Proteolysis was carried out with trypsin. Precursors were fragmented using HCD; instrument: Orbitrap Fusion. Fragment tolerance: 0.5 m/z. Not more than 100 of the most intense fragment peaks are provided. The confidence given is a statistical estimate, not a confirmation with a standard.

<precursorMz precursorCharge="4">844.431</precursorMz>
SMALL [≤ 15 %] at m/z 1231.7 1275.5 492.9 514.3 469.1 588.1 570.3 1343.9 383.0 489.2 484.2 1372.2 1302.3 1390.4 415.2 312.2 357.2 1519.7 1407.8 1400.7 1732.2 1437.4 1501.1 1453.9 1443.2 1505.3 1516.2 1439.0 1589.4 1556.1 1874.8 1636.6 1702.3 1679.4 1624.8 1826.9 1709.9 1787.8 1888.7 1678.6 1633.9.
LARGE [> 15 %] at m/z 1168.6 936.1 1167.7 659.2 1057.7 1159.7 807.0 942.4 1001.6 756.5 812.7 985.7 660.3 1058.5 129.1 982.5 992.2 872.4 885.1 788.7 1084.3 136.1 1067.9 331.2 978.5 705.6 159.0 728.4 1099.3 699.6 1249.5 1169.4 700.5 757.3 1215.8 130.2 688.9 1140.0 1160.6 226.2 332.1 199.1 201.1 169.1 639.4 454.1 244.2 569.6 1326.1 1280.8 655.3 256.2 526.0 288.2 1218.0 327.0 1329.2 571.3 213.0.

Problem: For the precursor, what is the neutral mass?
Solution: The calculation (m/z − 1.00728) × 4 returns 3373.695 Da.

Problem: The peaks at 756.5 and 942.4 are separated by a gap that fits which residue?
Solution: The difference is 185.9, which corresponds to tryptophan (W), residue mass 186.1.

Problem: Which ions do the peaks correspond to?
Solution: y7 (788.7) | y14^2+ (807.0) | y16^2+ +EE (936.1) | y18^2+ +NE (1057.7) | y18^3+ (705.6) | y20^2+ +GY (1167.7) | b5 (489.2) | b7 +VA (659.2) | b8 +P (756.5) | b9 +W (942.4) | b15 (1633.9) | b29^3+ (1067.9) | b2-NH3 (199.1) | b6-H2O (570.3) | b6-NH3 (571.3) | a8 (728.4) | y2 or b3 (331.2) | y26^3+ or y17-NH3^2+ (992.2) | imm(Y) (136.1) | imm(W) (159.0) | b8 isotope (757.3)

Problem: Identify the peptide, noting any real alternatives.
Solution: KSDASVAPWVGYNEEETIQQQILALSADRR (confidence 99%)

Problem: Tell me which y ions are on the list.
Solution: y7, y14, y16, y18 and y20.

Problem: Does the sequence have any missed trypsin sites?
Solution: The count is 2, after K1 and R29.

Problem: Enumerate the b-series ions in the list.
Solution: b5, b7, b8, b9, b15 and b29.